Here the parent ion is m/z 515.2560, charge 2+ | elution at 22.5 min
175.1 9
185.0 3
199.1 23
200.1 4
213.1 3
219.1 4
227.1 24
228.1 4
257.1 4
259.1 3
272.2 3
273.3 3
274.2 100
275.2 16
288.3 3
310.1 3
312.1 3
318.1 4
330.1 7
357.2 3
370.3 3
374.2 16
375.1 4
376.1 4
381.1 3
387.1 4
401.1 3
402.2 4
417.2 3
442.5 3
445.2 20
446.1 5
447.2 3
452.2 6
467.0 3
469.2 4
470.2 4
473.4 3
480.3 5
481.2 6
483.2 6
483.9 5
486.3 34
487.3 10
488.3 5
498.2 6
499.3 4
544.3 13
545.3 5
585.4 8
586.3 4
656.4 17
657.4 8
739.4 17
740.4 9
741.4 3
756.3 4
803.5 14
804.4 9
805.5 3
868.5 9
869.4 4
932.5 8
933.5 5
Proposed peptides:
#1 PEM[Oxidation]AVPDVR (secure, 99%)
Elemental formula: C43H72N12O15S | Calculated monoisotopic mass: 1028.4961 Da | Precursor error: +1.3 ppm | Matched intensity: 65% | Backbone bonds with an ion: 7 of 8 | From protein: Periaxin (Prx, O55103) | Specificity: one end was not made by the enzyme
Peak assignments: y_1 +R at 175.1; y_2 +V at 274.2; y_4 +PD at 486.3; y_5 +V at 585.4; y_6 +A at 656.4; y_7 +M[Oxidation] at 803.5; y_7++ at 402.2; y_8 +E at 932.5; b_2 +PE at 227.1; b_3 +M[Oxidation] at 374.2; b_4 +A at 445.2; b_5 +V at 544.3; b_7 +PD at 756.3; y_2-NH3 at 257.1; y_4-NH3 at 469.2; a_2 at 199.1; a_4 at 417.2; b_3 13C at 375.1; b_4 13C at 446.1; y_4 13C at 487.3; b_5 13C at 545.3; y_5 13C at 586.3; y_6 13C at 657.4; y_7 13C at 804.4; y_8 13C at 933.5

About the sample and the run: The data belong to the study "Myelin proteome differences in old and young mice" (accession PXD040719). The origin of the sample is Mus musculus. Recorded for this sample: strain: C57BL/6J; material: sciatic nerve myelin fraction (pooled nerves); extract: myelin isolated by sucrose gradient ultracentrifugation. enzyme=trypsin. Setup: Orbitrap Fusion Lumos, HCD. Expect fragment mass errors of up to 0.5 m/z.